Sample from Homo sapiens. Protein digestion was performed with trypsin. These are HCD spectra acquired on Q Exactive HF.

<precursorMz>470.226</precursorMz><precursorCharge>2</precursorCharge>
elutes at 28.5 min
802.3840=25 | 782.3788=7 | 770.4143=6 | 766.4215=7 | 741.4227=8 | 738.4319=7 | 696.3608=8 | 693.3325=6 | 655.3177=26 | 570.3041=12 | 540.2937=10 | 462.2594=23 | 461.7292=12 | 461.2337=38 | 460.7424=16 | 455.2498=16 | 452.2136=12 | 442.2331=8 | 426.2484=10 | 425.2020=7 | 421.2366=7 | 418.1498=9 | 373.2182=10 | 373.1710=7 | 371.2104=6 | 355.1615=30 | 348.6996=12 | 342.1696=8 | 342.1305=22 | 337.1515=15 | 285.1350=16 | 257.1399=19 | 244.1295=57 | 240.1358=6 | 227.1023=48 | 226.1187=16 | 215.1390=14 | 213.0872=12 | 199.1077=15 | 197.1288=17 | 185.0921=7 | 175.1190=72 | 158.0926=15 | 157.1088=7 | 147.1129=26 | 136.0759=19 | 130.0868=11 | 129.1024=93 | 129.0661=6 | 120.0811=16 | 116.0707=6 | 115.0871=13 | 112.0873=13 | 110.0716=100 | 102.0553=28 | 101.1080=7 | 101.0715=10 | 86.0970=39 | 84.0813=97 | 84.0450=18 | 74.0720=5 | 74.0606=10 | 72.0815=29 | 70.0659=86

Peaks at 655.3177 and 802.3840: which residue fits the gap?
Subtraction gives 147.0663, which matches the residue mass of phenylalanine (F) (147.0684).

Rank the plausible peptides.
HFDEVHR
P(correct): 95%

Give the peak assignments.
imm(V) 72.0815, imm(E-H2O) 84.0450, imm(E) 102.0553, imm(H) 110.0716, imm(R-NH3) 112.0873, imm(F) 120.0811, y(1)-H2O 157.1088, y(1)-NH3 158.0926, y(1) 175.1190, a(2) 257.1399, b(2) 285.1350, y(4) 540.2937, y(5) 655.3177, y(6) 802.3840